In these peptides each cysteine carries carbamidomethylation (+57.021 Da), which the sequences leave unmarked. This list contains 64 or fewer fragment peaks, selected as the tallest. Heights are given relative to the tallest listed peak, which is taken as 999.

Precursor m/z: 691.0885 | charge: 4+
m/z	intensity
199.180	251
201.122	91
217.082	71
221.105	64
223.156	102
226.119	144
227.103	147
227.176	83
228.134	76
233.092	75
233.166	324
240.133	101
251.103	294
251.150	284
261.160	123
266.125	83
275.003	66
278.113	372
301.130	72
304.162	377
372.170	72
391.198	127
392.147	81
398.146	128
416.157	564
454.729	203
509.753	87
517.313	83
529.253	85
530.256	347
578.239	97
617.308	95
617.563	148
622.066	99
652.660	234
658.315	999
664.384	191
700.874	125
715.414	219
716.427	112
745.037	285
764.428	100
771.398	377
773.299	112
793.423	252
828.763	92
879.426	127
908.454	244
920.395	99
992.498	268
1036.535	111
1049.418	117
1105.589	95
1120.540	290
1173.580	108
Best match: DYHLDEFEANKILHQHLGAPEER
Confidence: firm
Mods: none
Molecular formula: C122H181N35O39
Calculated mass: 2760.3256 Da
Mass error: -0.3 ppm
Explained intensity: 58%
Bonds covered: 13 of 22
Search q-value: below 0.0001
Source protein: Myoferlin (Myof, Q69ZN7)
Species: Mus musculus
Precursor neutral mass: 2760.325 Da
Ion assignments: 199.180 internal-IL-CO, 223.156 internal-HL-CO, 226.119 internal-GAP, 227.103 internal-PE, 227.176 internal-IL, 251.103 a2, 251.150 internal-HL, 266.125 internal-HQ, 301.130 internal-YH, 304.162 y2, 392.147 internal-DEF, 398.146 b3-H2O, 416.157 b3, 454.729 y8²⁺, 509.753 y9-H2O²⁺, 530.256 y4, 658.315 y6, 745.037 y19³⁺, 764.428 y13²⁺, 771.398 y7, 773.299 b6, 908.454 y8, 920.395 b7, 1036.535 y9, 1049.418 b8, 1173.580 y10

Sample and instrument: The specimen is from Mus musculus. Sample details: strain: GAN-KP gastric cancer cells; material: extracellular vesicles from conditioned medium. Digestion enzyme: trypsin. The spectra were recorded on Q Exactive.